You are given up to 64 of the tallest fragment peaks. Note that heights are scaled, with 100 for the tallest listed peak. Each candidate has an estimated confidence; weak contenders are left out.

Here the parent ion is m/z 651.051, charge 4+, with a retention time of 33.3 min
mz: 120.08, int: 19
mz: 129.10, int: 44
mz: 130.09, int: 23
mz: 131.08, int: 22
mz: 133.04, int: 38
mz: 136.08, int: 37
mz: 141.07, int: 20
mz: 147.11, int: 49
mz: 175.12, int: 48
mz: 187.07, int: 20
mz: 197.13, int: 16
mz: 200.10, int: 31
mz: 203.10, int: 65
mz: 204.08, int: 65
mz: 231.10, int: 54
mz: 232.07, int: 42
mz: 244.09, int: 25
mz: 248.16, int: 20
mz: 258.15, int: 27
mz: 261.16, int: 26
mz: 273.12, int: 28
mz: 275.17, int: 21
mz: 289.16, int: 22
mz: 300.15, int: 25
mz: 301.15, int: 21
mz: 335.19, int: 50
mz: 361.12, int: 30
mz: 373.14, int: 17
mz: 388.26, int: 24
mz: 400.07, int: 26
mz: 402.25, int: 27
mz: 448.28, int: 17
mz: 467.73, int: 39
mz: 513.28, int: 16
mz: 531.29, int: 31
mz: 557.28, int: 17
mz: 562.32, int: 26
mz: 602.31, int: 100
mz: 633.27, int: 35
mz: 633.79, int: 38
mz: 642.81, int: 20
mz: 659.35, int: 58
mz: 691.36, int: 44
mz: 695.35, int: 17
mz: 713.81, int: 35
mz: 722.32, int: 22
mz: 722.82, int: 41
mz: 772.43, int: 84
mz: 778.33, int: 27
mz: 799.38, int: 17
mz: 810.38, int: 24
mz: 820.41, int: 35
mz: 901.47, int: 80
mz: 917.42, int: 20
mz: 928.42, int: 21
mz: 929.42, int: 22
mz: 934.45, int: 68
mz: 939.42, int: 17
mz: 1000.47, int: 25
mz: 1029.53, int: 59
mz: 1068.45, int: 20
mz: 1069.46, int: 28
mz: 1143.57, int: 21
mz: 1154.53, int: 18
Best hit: TEENKIQHN[Deamidated]GNC[Carbamidomethyl]QLNEENLSTK (fair); TEENKIQHNGN[Deamidated]C[Carbamidomethyl]QLNEENLSTK (speculative); TEENKIQ[Deamidated]HNGNC[Carbamidomethyl]QLNEENLSTK (speculative); TEEN[Deamidated]KIQHNGNC[Carbamidomethyl]QLNEENLSTK (speculative)
The fragments leave the site open.
From protein: Splicing regulatory glutamine/lysine-rich protein 1 (SREK1, Q8WXA9)
Peak annotations (best match):
| m/z | ion |
|---|---|
| 147.11 | y1 |
| 248.16 | y2 |
| 335.19 | y3 |
| 448.28 | y4 |
| 562.32 | y5 |
| 691.36 | y6 |
| 820.41 | y7 |
| 934.45 | y8 |
| 467.73 | y8(2+) |
| 1000.47 | y17(2+) |
| 231.10 | b2 |
| 633.79 | b11(2+) |
| 713.81 | b12(2+) |
| 129.10 | y1-H2O |
| 130.09 | y1-NH3 |
| 917.42 | y8-NH3 |
| 1068.45 | b18-H2O(2+) |
| 203.10 | a2 |
| 373.14 | EEN internal |
| 133.04 | Imm-C(cam) |

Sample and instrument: The sample comes from Homo sapiens. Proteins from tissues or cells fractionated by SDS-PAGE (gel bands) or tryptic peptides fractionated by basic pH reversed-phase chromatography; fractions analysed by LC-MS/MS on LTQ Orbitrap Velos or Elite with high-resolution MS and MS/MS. Conditions of this sample: clinical group: histologically normal; time: adult; material: testis; extract: basic reversed-phase peptide fractionation; method: basic reversed-phase fractionation, LTQ Orbitrap Elite; fraction: 14. Proteolysis: trypsin. Fragmentation method: HCD.